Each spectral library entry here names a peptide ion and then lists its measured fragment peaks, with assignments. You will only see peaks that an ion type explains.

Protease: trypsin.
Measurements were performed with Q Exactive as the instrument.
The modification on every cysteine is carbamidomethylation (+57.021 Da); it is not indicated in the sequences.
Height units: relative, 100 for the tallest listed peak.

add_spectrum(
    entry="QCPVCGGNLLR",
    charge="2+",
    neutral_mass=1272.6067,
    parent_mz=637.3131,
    peak_mz=[101.072, 133.043, 169.134, 175.119, 197.129, 271.086, 272.072, 289.098, 386.150, 629.373, 789.401, 888.469, 985.527],
    ab=[3.0, 8.0, 27.9, 21.3, 18.9, 4.6, 3.6, 7.4, 6.3, 32.1, 47.5, 11.7, 100.0],
    ann=["a1", "imm(C(cam))", "internal PV-CO", "y1", "internal PV", "b2-H2O", "b2-NH3", "b2", "b3", "y6", "y7", "y8", "y9"]
)
Estimated confidence: 0.99

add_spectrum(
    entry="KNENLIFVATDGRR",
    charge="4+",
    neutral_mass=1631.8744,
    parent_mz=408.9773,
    peak_mz=[112.088, 120.082, 143.118, 145.098, 155.083, 158.093, 171.113, 173.092, 175.120, 219.150, 226.119, 243.146, 244.094, 247.145, 354.180, 358.138, 371.216, 388.242, 469.206, 471.219, 486.234, 571.323, 582.291, 586.305, 587.294, 599.316, 604.317, 657.344, 658.331, 675.355, 757.400, 774.423, 921.494, 1034.570],
    ab=[5.2, 100.0, 5.3, 6.7, 3.6, 3.5, 2.9, 4.5, 28.8, 37.6, 3.3, 3.0, 5.8, 12.0, 2.8, 4.1, 6.6, 28.6, 15.6, 2.3, 11.9, 6.1, 12.7, 3.8, 5.7, 18.7, 5.3, 7.8, 14.9, 28.2, 3.5, 28.0, 58.3, 4.1],
    ann=["imm(R-NH3)", "imm(F)", "internal VA-CO", "internal AT-CO", "internal AT-H2O", "y1-NH3", "internal VA", "internal AT", "y1", "internal FV-CO", "b2-NH3", "b2", "internal NE", "internal FV", "b3-H2O", "internal NEN", "y3-NH3", "y3", "b4-NH3", "internal NENL", "b4", "a5", "b5-NH3", "y5-H2O", "y5-NH3", "b5", "y5", "y6-H2O", "y6-NH3", "y6", "y7-NH3", "y7", "y8", "y9"]
)
Estimated confidence: 0.99